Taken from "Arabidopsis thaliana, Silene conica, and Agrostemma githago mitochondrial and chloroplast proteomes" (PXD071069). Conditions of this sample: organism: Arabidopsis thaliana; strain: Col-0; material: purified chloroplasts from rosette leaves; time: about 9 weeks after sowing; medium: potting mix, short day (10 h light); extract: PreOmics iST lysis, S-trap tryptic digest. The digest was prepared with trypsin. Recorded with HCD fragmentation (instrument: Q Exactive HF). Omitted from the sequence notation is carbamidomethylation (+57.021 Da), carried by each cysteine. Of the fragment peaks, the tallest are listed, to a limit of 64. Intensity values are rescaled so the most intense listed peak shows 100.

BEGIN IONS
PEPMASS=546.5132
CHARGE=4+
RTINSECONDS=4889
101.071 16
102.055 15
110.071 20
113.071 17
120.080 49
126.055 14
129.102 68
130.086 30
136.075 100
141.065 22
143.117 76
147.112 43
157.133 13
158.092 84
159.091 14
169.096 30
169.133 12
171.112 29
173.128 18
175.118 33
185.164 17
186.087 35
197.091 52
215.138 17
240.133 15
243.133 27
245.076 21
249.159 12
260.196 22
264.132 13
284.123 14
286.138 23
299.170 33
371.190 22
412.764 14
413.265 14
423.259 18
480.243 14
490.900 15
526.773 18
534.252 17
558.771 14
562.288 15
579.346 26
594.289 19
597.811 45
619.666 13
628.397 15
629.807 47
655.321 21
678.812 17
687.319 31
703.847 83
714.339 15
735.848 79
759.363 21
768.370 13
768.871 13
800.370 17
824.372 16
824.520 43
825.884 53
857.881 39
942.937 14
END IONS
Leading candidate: NALGIDEPDAAAM[+15.9949]HMEIGRR, uncertain, 50%; else NALGIDEPDAAAMHM[+15.9949]EIGRR, uncertain, 45%
Measured neutral mass: 2182.024 Da
Identified fragments for the leading candidate: Imm-E = 102.055; Imm-H = 110.071; y3^3 = 130.086; a2 = 158.092; y1 = 175.118; b2 = 186.087; internal PDA = 284.123; internal GID = 286.138; b3 = 299.170; y13^3 = 490.900; y9-CH4SO^2 = 526.773; y9^2 = 558.771; y10-CH4SO^2 = 562.288; y10^2 = 594.289; y11-CH4SO^2 = 597.811; y11^2 = 629.807; y12-CH4SO^2 = 655.321; y12-NH3^2 = 678.812; y12^2 = 687.319; y13-CH4SO^2 = 703.847; y13^2 = 735.848; y14-CH4SO^2 = 768.370; y14-CH4SO^2 13C = 768.871; y14^2 = 800.370; y15-CH4SO^2 = 825.884; y15^2 = 857.881; y17^2 = 942.937